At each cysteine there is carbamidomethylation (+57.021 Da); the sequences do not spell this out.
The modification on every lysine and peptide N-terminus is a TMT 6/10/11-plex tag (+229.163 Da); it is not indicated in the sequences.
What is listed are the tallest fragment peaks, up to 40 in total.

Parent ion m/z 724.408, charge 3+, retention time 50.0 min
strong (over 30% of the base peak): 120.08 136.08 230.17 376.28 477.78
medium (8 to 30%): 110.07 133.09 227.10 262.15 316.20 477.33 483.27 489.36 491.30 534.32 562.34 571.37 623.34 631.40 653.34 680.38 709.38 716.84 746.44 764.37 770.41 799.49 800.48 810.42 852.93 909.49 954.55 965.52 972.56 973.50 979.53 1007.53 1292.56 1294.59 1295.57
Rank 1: DLITQATLLYTM[+15.9949]ADK - 99%
Mods: oxidation on M12
Theoretical neutral mass: 2170.1961 Da
Matched intensity: 40%
Bond coverage: 8 of 14
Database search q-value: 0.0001
Neutral mass: 2170.202 Da
Ion assignments:
376.28: y1 +K
491.30: y2 +D
562.34: y3 +A
709.38: y4 +M[+15.9949]
810.42: y5 +T
973.50: y6 +Y
571.37: b3 +DLI
972.56: b7
909.49: y6-64
954.55: b7-18
136.08: imm. Y
230.17: tag ion

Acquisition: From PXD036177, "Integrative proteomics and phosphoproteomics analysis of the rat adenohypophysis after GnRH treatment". The sample was obtained from Rattus norvegicus. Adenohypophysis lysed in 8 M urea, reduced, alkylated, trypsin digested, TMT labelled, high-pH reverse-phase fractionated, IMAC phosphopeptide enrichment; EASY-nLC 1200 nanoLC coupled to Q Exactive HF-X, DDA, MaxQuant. The sample: material: adenohypophysis; multiplexed conditions: negative control and GnRH (gonadorelin) treated. The digesting enzyme was trypsin. Fragmentation type: HCD.